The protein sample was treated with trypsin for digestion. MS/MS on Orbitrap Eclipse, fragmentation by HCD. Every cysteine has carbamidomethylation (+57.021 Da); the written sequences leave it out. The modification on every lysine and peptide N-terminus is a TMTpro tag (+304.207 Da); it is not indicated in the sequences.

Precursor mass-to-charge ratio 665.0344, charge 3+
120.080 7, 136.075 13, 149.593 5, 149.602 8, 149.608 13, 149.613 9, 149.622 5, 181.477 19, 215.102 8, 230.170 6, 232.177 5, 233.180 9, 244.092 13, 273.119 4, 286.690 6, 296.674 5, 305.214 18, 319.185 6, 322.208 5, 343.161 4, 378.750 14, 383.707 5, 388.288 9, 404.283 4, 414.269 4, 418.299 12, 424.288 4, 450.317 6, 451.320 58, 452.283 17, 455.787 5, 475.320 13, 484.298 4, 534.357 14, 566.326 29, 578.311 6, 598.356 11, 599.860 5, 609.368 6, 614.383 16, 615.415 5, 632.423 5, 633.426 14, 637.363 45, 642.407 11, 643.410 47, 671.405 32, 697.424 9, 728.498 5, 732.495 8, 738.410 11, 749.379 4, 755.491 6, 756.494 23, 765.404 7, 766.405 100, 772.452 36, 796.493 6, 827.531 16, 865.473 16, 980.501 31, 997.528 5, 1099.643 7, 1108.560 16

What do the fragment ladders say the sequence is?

The 3+ precursor at m/z 665.0344 corresponds to a neutral mass of 1992.081 Da.

y series, C-terminal end first, starting from the mass of water plus a proton (19.018):
y1 451.320: +432.302 = K(+304.21)
y2 614.383: +163.063 = Y
y3 671.405: +57.022 = G
y4 772.452: +101.047 = T
MH+ - last y ion: 1220.64 = an unread stretch

b series, N-terminal end first, starting from the mass of a proton (1.007):
b1 452.283: +451.276 = F with the terminal +304.21
b2 566.326: +114.043 = N
b3 637.363: +71.037 = A
b4 766.405: +129.042 = E
b5 865.473: +99.068 = V
b6 980.501: +115.028 = D
b7 1108.560: +128.059 = Q

From b 1108.560, y 772.452 and the neutral mass: 113.08 = L/I

Match = FNAEVDQITGYK, mass (calc.) = 1992.081 Da. Note that the steps do not separate L from I.

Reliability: confident
Explained peaks: 451.32 = y1, 614.38 = y2, 671.41 = y3, 772.45 = y4, 452.28 = b1, 566.33 = b2, 637.36 = b3, 766.41 = b4, 865.47 = b5, 980.50 = b6, 1108.56 = b7, 749.38 = b4-NH3, 424.29 = a1, 609.37 = a3, 738.41 = a4, 215.10 = internal VD, 244.09 = internal DQ, 343.16 = internal VDQ, 120.08 = immonium F, 136.08 = immonium Y, 305.21 = whole tag
Probable second peptide in the scan: LGPALATGNVVVM[Oxidation]K, charge 3, m/z 665.40; its peaks: 475.32 = b2, 598.36 = y2, 643.41 = b4, 697.42 = y3, 756.49 = b5, 796.49 = y4, 827.53 = b6, 1099.64 = b9